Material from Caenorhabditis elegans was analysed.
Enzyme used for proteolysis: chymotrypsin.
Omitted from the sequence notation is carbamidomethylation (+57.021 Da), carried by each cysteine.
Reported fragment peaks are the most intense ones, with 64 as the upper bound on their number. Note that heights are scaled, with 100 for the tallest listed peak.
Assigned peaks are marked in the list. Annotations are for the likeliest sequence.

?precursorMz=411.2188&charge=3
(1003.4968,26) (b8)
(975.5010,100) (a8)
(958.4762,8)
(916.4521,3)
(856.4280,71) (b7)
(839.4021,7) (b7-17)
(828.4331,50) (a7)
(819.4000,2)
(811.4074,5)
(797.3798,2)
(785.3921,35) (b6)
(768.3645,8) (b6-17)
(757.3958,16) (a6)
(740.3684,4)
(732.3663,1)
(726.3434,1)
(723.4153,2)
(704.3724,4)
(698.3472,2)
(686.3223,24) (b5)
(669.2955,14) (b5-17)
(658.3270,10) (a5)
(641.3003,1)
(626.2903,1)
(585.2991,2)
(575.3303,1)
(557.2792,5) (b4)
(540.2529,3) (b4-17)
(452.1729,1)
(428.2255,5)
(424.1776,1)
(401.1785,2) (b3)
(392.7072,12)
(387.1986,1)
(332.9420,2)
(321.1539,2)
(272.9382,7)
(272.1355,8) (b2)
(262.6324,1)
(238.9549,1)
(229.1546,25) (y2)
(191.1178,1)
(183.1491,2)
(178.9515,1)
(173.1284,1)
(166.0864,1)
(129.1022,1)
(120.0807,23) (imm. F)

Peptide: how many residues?
Number of residues: 10.

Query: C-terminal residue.
That is leucine or isoleucine (L/I).

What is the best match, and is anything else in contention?
- RDEREVAFPI [0.99]

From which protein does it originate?
Acetyl-CoA hydrolase (acer-1, Q18599), residues 24 to 33.